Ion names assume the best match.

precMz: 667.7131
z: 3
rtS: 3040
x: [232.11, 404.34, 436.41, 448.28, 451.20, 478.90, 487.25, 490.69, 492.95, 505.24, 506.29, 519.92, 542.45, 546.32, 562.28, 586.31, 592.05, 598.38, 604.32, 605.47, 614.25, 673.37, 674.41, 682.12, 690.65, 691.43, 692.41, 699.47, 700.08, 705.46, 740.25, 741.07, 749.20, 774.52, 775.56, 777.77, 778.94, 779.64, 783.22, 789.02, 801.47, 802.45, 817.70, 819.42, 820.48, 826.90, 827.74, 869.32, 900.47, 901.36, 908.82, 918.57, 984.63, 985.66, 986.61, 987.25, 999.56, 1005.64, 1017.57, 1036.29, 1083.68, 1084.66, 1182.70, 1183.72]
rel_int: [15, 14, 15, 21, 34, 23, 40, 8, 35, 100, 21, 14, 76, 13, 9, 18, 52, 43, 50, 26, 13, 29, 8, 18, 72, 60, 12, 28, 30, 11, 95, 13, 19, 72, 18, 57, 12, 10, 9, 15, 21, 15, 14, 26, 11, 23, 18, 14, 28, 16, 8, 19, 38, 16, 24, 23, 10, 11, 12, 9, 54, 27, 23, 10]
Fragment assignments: 505.24 is y5; 740.25 is b11-H2O++; 542.45 is b7++; 690.65 is b10-H2O++; 774.52 is b4; 777.77 is b12++; 1083.68 is b7; 592.05 is b8++; 604.32 is y6; 487.25 is y5-H2O; 984.63 is b6; 492.95 is b6++; 673.37 is y7-H2O; 900.47 is y9-H2O; 699.47 is b10++; 1084.66 is b7 isotope; 605.47 is y6 isotope; 819.42 is y8; 1182.70 is b8; 448.28 is y4; 506.29 is y5 isotope; 918.57 is y9; 749.20 is b11++; 586.31 is y6-H2O; 775.56 is b4 isotope; 901.36 is y9-H2O isotope; 985.66 is b6 isotope; 232.11 is y2; 404.34 is b1; 614.25 is y12++; 1017.57 is y10; 820.48 is y8 isotope; 1183.72 is b8 isotope; 999.56 is y10-H2O; 674.41 is y7-H2O isotope
Top hit: (itraq8)-VLEQPIVVQSVGTDGR [99%]
PTMs: an iTRAQ 8-plex tag on the N-terminus | Theoretical neutral mass: 2000.1209 Da | Precursor error: -1.7 ppm | Bond coverage: 9 of 15 | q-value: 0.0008 | Neutral mass: 2000.117 Da

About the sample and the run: The sample was prepared from Rattus rattus. Recorded for this sample: material: INS-1E insulinoma cells; strain: INS-1E. Enzyme: trypsin. The instrument was LTQ Orbitrap Velos, and the fragmentation method was CID. Fragments were measured at unit resolution, so match them within 0.5 m/z.